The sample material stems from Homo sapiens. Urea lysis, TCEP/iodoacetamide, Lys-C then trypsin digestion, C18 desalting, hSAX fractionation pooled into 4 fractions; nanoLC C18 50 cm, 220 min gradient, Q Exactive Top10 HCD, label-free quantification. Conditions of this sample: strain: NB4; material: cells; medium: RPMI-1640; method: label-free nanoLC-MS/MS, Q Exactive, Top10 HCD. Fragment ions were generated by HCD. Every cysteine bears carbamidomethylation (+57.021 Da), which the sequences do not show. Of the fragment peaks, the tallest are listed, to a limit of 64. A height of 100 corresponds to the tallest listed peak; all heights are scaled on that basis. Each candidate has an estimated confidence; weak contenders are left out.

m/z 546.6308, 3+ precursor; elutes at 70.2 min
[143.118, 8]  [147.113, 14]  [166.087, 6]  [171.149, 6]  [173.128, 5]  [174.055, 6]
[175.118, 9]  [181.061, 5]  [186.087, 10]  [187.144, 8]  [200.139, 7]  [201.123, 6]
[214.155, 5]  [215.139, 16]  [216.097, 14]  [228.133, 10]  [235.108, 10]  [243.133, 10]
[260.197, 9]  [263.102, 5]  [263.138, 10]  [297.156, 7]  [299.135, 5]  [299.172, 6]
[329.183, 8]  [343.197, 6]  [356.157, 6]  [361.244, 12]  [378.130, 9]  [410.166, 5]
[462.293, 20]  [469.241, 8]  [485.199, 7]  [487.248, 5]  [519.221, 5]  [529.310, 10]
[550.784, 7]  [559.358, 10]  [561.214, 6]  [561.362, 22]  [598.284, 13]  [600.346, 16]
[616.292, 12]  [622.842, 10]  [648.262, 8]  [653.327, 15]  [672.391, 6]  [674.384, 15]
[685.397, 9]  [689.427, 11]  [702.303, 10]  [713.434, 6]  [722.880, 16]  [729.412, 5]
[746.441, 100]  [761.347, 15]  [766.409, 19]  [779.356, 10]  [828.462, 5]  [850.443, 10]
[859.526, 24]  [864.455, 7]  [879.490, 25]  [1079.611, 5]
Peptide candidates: {"IESGTAGYLGQVTTIK": "almost certain, 99%"}
Modified residues: none
Chemical formula: C72H120N18O25
Share of listed intensity explained: 50%
Source protein: SUMO-activating enzyme subunit 2 (UBA2, Q9UBT2)
Location: 137-152
Measured neutral mass: 1636.871 Da
Stretches of unproven order: I1-E2, S3-A6
Fragment assignments: y1 at 147.113, int. VT-CO at 173.128, int. GQ at 186.087, int. QV-CO at 200.139, int. VT at 201.123, a2 at 215.139, int. QV at 228.133, b2 at 243.133, y2 at 260.197, int. LGQ at 299.172, int. QVT at 329.183, y3 at 361.244, y4 at 462.293, y5 at 561.362, b7-H2O at 598.284, b7 at 616.292, y6-NH3 at 672.391, y6 at 689.427, y7-NH3 at 729.412, y7 at 746.441, b8-H2O at 761.347, b8 at 779.356, y8 at 859.526, y10 at 1079.611